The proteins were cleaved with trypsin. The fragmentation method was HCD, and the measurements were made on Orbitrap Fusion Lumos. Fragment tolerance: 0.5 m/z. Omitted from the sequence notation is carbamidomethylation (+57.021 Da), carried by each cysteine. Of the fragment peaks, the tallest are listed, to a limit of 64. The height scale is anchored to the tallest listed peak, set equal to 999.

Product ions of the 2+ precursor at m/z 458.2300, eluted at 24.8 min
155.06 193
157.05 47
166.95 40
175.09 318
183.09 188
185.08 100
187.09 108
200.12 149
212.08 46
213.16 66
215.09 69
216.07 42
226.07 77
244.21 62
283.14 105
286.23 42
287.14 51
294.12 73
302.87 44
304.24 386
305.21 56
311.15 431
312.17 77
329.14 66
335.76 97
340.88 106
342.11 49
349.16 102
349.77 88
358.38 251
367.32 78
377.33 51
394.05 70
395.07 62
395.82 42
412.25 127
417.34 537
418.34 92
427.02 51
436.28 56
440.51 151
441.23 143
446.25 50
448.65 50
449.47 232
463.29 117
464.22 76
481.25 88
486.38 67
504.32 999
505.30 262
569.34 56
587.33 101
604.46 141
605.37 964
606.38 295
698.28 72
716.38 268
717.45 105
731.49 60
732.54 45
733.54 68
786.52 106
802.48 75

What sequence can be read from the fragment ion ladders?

Since the precursor at m/z 458.2300 has charge 2+, its neutral mass is 914.445 Da.

y series read C-terminus first; origin at water plus a proton (19.018):
y1 175.09: +156.07 = R
y2 304.24: +129.15 = E
y3 417.34: +113.10 = L/I
y4 504.32: +86.98 = S
y5 605.37: +101.05 = T
y6 733.54: +128.17 = K/Q
From the end of the y ladder to the whole peptide (MH+): 181.91 = a gap that this step does not resolve

b series, N-terminal end first, starting from the mass of a proton (1.007):
b 183.09: +182.08 = a gap that this step does not resolve
b 311.15: +128.06 = K/Q
b 412.25: +101.10 = T

Partial sequence: [182.08 Da](K/Q)TSLER. Read L as L or I.

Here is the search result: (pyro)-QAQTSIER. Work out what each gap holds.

(pyro)-QA weighs 182.069, for the gap of 182.08.
Calculated mass 914.446 Da; observed 914.445 Da.

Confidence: 99%
Fragment ions: 155.06 a2; 157.05 y1-18; 175.09 y1; 183.09 b2; 283.14 a3; 286.23 y2-18; 287.14 y2-17; 294.12 b3-17; 304.24 y2; 311.15 b3; 358.38 y6-18^2; 367.32 y6^2; 412.25 b4; 417.34 y3; 418.34 y3+i; 449.47 precursor-18^2; 481.25 b5-18; 486.38 y4-18; 504.32 y4; 505.30 y4+i; 587.33 y5-18; 605.37 y5; 606.38 y5+i; 716.38 y6-17; 717.45 y6-17+i; 733.54 y6